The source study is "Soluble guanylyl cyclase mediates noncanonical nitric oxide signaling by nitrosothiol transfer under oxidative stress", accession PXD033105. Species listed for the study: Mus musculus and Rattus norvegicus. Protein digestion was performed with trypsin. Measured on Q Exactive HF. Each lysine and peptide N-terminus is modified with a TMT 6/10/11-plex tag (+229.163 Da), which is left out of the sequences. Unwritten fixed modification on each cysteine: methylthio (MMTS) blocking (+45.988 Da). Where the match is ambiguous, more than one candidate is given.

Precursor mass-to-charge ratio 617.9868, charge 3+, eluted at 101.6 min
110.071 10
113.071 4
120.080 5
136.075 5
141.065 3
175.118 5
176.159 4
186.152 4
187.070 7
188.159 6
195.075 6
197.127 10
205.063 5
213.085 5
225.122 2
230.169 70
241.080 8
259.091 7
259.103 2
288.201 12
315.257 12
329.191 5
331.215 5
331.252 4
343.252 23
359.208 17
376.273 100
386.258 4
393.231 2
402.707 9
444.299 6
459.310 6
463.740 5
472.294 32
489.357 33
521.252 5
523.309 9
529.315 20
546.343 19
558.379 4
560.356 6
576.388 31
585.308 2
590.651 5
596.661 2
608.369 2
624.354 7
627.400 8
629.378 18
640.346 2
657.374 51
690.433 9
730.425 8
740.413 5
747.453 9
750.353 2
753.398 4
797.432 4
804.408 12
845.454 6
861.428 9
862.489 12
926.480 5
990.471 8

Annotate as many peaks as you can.
y1 376.273, y2 489.357, y3 576.388, y4 690.433, y5 747.453, b1 343.252, b2 472.294, b3 529.315, b4 657.374, b5 804.408, b6 861.428, b7 990.471, y3-18 558.379, y5-17 730.425, y6-17 845.454, b4-17 640.346, b5-64 740.413, b6-64 797.432, a1 315.257, a2 444.299, a4 629.378, precursor(2+) 926.480, int(EG) 187.070, int(M(+15.99)G) 205.063, int(GNS) 259.103, tag ion 230.169

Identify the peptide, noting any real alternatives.
LEGQM(+15.99)GEDGNSIK
Confidence: secure
Alternatives: -